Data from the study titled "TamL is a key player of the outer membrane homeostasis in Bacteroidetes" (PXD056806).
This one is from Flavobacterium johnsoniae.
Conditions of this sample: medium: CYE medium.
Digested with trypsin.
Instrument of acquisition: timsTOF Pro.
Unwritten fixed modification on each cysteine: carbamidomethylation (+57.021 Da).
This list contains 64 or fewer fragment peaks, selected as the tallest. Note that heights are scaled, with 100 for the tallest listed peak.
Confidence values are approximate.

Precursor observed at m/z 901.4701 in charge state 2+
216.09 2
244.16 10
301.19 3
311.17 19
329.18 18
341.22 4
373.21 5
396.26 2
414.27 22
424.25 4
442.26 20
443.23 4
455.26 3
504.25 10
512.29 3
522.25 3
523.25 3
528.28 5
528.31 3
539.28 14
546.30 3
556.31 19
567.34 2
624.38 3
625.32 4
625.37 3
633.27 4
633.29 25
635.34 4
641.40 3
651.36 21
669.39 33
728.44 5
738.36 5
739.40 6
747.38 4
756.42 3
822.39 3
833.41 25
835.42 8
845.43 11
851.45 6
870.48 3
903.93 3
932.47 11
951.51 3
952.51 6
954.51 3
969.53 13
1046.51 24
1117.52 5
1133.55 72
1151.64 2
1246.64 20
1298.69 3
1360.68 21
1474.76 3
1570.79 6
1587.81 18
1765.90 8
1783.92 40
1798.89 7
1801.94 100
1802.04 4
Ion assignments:
m/z 244.16: y2
m/z 373.21: y3
m/z 504.25: y4
m/z 633.29: y5
m/z 833.41: y7
m/z 932.47: y8
m/z 1046.51: y9
m/z 1133.55: y10
m/z 1246.64: y11
m/z 1360.68: y12
m/z 1587.81: y14
m/z 329.18: b3
m/z 442.26: b4
m/z 556.31: b5
m/z 669.39: b6
m/z 756.42: b7
m/z 969.53: b9
m/z 1298.69: b12
m/z 1570.79: y14-NH3
m/z 311.17: b3-H2O
m/z 424.25: b4-H2O
m/z 539.28: b5-NH3
m/z 739.40: b7-NH3
m/z 951.51: b9-H2O
m/z 952.51: b9-NH3
m/z 1151.64: b11-H2O
m/z 301.19: a3
m/z 414.27: a4
m/z 528.31: a5
m/z 641.40: a6
m/z 1801.94: p
m/z 341.22: int. INL
m/z 455.26: int. NINL
Proposed sequence: LTNINLSNVSIEMEPK
Confidence in the match: high, 99%
PTMs: none
Elemental formula: C77H132N20O27S
Calculated monoisotopic mass: 1800.9292 Da
Mass error: -1.9 ppm
Explained intensity: 75%
Bonds covered: 12 of 15
Neutral mass: 1800.926 Da
Residues whose order the peaks leave open: L1-T2, S10-I11, P15-K16